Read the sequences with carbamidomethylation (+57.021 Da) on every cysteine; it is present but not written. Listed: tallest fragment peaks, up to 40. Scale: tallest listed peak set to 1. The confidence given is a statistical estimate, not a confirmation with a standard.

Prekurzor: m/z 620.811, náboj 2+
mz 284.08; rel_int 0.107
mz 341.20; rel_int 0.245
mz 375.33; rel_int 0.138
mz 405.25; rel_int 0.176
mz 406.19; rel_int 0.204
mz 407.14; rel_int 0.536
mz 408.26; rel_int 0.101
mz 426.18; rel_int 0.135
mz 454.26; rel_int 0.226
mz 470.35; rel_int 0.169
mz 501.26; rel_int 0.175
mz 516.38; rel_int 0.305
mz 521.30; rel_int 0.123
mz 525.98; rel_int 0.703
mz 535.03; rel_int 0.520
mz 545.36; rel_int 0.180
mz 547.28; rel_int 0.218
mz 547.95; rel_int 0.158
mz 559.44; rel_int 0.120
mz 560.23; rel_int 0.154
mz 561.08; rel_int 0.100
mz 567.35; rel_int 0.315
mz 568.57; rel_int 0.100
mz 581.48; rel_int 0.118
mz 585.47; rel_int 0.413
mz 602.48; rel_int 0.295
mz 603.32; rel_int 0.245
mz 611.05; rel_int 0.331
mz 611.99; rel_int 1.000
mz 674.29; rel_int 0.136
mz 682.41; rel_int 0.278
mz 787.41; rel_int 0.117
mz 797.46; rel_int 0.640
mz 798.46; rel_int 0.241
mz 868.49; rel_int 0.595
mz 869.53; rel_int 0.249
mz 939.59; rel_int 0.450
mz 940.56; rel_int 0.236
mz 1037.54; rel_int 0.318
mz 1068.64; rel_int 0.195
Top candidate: ATEAADDILHGK
How sure: 99%
Next best: nothing close
PTMs: none; Formula: C52H85N15O20; Calculated monoisotopic mass: 1239.6095 Da; Intensity explained: 61%; Bonds covered: 11 of 11; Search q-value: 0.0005; Protein match: Ribose import binding protein RbsB (rbsB, P36949); Organism: Bacillus subtilis; Neutral mass: 1239.607 Da; Residues whose order the peaks leave open: none
Fragment matches:
y3	341.20
y4	454.26
y5	567.35
y6	682.41
y7	797.46
y8	868.49
y9	939.59
y9++	470.35
y10	1068.64
y10++	535.03
y11++	585.47
b7	674.29
b8	787.41
b10	1037.54
b11++	547.95
b3-H2O	284.08
b5-H2O	426.18
precursor-H2O++	611.99
y7 isotope	798.46
y8 isotope	869.53
y9 isotope	940.56

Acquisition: The sample was sourced from Bacillus subtilis subsp. subtilis str. 168. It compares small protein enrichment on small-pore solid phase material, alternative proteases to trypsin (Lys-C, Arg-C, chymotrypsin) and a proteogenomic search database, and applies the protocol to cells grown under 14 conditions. Sample details: strain: 168 trp+; material: cells (intracellular proteins); extract: Lys-C digest; method: LTQ Orbitrap Elite, CID. The proteins underwent trypsin digestion. Method used for fragmentation: CID. Fragment tolerance: 0.5 m/z.